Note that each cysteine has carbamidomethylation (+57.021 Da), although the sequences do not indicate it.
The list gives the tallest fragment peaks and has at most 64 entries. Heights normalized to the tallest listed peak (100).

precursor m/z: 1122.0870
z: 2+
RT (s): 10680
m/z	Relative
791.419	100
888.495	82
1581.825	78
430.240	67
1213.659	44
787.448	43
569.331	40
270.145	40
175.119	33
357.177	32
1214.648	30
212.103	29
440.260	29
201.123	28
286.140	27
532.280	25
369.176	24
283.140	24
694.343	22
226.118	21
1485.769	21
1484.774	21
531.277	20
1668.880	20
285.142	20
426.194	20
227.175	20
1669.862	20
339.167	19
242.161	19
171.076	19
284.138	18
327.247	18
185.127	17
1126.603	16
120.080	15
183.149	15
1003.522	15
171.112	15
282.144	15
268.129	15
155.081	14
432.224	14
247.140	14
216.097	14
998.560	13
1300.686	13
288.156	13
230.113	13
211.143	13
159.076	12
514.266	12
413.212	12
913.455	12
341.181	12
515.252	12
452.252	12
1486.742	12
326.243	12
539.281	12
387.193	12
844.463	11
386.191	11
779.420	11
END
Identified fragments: 120.080 imm. F; 159.076 int AS; 175.119 y1; 183.149 int PL-CO; 201.123 int SL; 211.143 int PL; 270.145 b3-H2O; 282.144 int SPP; 288.156 b3; 357.177 b4-H2O; 369.176 int SPPS; 413.212 y4-NH3; 430.240 y4; 787.448 y7; 791.419 y15++; 888.495 y8; 1003.522 y9; 1213.659 y11; 1300.686 y12; 1484.774 y14; 1485.769 y14 isotope; 1581.825 y15
Best match: SSLSSLSPPSSPLDTPFLPASR (secure, 99%)
Monoisotopic mass: 2242.1481 Da
Precursor error: +5.0 ppm
Protein: Protein WWC3 (WWC3, Q9ULE0)
Location: 580-601
Organism: Homo sapiens
Precursor neutral mass: 2242.159 Da
Order not fixed by the main ion series: S1-L3, S4-S7, P9-S10, P12-L13, P16-L18, P19-S21

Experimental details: Material from Homo sapiens was analysed. Recorded for this sample: material: breast tumour tissue (FFPE) spiked with super-SILAC mix. The digest was prepared with trypsin. The method of fragmentation was HCD.